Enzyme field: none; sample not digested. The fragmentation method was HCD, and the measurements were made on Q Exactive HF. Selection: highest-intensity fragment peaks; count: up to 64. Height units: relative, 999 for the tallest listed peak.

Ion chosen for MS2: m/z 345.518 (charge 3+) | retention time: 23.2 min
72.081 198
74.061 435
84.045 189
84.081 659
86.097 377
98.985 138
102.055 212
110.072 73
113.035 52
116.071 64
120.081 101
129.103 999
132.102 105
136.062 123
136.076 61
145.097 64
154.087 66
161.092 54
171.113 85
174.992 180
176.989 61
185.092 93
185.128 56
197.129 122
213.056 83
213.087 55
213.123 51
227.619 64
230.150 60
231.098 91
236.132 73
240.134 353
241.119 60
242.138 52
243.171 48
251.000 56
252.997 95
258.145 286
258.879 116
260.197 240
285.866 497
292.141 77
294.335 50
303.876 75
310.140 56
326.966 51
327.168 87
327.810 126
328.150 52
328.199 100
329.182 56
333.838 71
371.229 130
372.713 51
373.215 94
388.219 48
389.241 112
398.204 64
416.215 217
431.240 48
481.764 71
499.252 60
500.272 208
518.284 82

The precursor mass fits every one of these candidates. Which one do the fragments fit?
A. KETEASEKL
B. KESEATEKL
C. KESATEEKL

Option C. Count of matched b and y ions: 4 for A, 4 for B and 6 for C.

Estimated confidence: firm
Fragment annotation:
* 132.102 = y1+
* 260.197 = y2+
* 389.241 = y3+
* 518.284 = y4+
* 258.145 = b2+
* 416.215 = b4+
* 243.171 = y2-NH3+
* 371.229 = y3-H2O+
* 500.272 = y4-H2O+
* 240.134 = b2-H2O+
* 241.119 = b2-NH3+
* 327.168 = b3-H2O+
* 328.150 = b3-NH3+
* 398.204 = b4-H2O+
* 499.252 = b5-H2O+
* 230.150 = a2+
* 388.219 = a4+
* 74.061 = immonium T
* 84.045 = immonium E-H2O
* 84.081 = immonium K-NH3
* 86.097 = immonium L/I
* 102.055 = immonium E